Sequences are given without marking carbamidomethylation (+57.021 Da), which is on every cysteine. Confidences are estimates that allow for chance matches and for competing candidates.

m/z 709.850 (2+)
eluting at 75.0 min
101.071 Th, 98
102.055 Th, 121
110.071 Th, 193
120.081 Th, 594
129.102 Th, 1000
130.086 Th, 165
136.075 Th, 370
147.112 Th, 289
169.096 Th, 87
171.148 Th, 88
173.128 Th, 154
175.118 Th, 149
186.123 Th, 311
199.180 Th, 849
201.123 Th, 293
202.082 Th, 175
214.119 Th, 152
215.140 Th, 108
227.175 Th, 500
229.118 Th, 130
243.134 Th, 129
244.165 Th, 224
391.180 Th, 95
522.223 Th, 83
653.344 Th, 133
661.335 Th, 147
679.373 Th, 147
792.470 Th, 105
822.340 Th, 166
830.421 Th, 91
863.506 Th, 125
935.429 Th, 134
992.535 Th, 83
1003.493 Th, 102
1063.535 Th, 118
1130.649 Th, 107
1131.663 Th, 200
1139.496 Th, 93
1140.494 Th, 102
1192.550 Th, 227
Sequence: ILEQLNWMDEK, confident, 99%
Modified residues: none; Formula: C63H99N15O20S; Calculated mass: 1417.6912 Da; Backbone bonds with an ion: 6 of 10; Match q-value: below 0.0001; From protein: Membrane metallo-endopeptidase-like 1 (A0A7M7H6E2); Position in protein: 451-461; Species: Nasonia vitripennis
Identified fragments: 129.102 -> y1-H2O, 199.180 -> a2, 227.175 -> b2, 147.112 -> y1, 822.340 -> y6, 130.086 -> y1-NH3, 935.429 -> y7, 102.055 -> immonium E, 101.071 -> immonium Q, 391.180 -> y3, 522.223 -> y4

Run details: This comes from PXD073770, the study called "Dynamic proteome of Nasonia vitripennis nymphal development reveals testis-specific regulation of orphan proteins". The sample was sourced from Nasonia vitripennis. Peptides were produced with trypsin as the protease. Recorded on Q Exactive HF.